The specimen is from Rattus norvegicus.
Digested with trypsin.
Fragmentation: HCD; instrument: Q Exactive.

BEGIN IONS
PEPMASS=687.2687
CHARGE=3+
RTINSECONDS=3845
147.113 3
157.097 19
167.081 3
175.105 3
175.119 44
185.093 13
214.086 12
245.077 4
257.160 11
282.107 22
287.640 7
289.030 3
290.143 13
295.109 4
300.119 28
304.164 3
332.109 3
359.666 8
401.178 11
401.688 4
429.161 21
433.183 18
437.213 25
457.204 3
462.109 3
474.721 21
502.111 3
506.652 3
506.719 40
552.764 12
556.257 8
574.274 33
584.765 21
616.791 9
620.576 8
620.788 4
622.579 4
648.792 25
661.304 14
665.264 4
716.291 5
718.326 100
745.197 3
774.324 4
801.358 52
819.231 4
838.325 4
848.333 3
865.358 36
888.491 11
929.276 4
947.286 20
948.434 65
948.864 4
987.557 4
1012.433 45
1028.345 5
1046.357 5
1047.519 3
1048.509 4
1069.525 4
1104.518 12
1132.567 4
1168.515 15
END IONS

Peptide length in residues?
Peptide length = 19 residues.

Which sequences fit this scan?
ECPSDECGAGVFM[Oxidation]GSHFDR
Confidence: firm

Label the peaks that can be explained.
* 718.326 = y6
* 948.434 = y8-CH4SO
* 801.358 = y7-CH4SO
* 1012.433 = y8
* 175.119 = y1
* 506.719 = y8 2+
* 865.358 = y7
* 574.274 = y4
* 300.119 = internal-PSD
* 648.792 = y12 2+
* 437.213 = y3
* 282.107 = internal-PSD-H2O
* 429.161 = internal-PSDE
* 474.721 = y8-CH4SO 2+
* 584.765 = y10 2+
* 157.097 = internal-GV
* 433.183 = y7 2+
* 1168.515 = y10
* 661.304 = y5
* 185.093 = internal-PS
* 290.143 = y2
* 1104.518 = y10-CH4SO
* 552.764 = y10-CH4SO 2+
* 616.791 = y12-CH4SO 2+
* 359.666 = y6 2+
* 556.257 = y9 2+
* 287.640 = y4 2+
* 245.077 = internal-DE
* 295.109 = internal-FM[Oxidation]
* 304.164 = internal-GVF
* 332.109 = internal-SDE
* 848.333 = y7-NH3
* 167.081 = internal-PS-H2O

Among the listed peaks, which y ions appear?
y1, y2, y3, y4, y5, y6, y7, y8, y9, y10 and y12.